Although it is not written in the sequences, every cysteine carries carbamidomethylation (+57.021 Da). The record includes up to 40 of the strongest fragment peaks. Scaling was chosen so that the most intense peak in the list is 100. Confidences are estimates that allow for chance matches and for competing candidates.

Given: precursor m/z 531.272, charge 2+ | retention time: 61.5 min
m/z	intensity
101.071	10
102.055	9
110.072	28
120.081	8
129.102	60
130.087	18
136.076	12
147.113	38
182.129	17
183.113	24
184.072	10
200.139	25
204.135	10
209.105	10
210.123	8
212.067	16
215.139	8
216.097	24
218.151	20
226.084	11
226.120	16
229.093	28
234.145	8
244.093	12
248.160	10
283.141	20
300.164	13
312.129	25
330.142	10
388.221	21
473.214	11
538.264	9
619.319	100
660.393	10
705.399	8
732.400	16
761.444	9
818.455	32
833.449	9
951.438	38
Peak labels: {"147.11": "y1 +K", "619.32": "y5", "732.40": "y6 +I", "833.45": "y7 +T", "229.09": "b2 +NN", "330.14": "b3 +T", "129.10": "y1-H2O", "130.09": "y1-NH3", "212.07": "b2-NH3", "312.13": "b3-H2O", "283.14": "int PAN", "473.21": "int PANW(+3.99)"}
Proposed sequence: NNTIPANW(+3.99)K, probability 0.85
PTMs: oxidation to kynurenine on W8; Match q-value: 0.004; Protein's organism: Saccharomyces cerevisiae; Observed mass: 1060.529 Da; Order not shown by the fragments: P5-W8

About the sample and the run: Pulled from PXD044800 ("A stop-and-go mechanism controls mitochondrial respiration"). The sample was sourced from Saccharomyces cerevisiae. The sample: material: mitochondria. Digestion enzyme: trypsin. For these measurements the instrument was Orbitrap Exploris 480.